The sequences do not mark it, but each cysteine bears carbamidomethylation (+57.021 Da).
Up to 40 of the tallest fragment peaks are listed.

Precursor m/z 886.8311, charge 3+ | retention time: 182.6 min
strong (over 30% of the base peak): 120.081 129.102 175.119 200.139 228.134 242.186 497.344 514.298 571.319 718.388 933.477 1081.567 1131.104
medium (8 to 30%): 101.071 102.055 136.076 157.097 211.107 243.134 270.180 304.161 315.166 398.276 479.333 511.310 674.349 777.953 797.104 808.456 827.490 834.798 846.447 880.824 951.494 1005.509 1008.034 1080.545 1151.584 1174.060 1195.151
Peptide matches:
#1 GVLKVFLENVIRDAVTYTEHAKR	strong, 90%
Modified residues: none
Precursor mass error: +2.3 ppm
Explained intensity: 65%
Bond coverage: 10 of 22
Neutral mass: 2657.471 Da
Stretches of unproven order: G1-V2, E8-A14, T16-E19, H20-K22
Peak identities: 175.12: y1, 511.31: y4, 1005.51: y8, 951.49: y16²⁺, 1008.03: y17²⁺, 1081.57: y18²⁺, 1131.10: y19²⁺, 1195.15: y20²⁺, 797.10: y20³⁺, 834.80: y21³⁺, 157.10: b2, 270.18: b3, 398.28: b4, 497.34: b5, 777.95: b14²⁺, 827.49: b15²⁺, 479.33: b5-H2O, 129.10: a2, 242.19: a3, 880.82: precursor-H2O³⁺, 200.14: internal-AK, 243.13: internal-LE, 102.06: imm(E), 120.08: imm(F), 136.08: imm(Y)

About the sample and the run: This one is from Homo sapiens. Sample conditions: method: strong cation exchange fractionation; extract: strong cation exchange peptide fraction; fraction: SCX fraction 2. The protease used was trypsin. Ion dissociation was performed by HCD.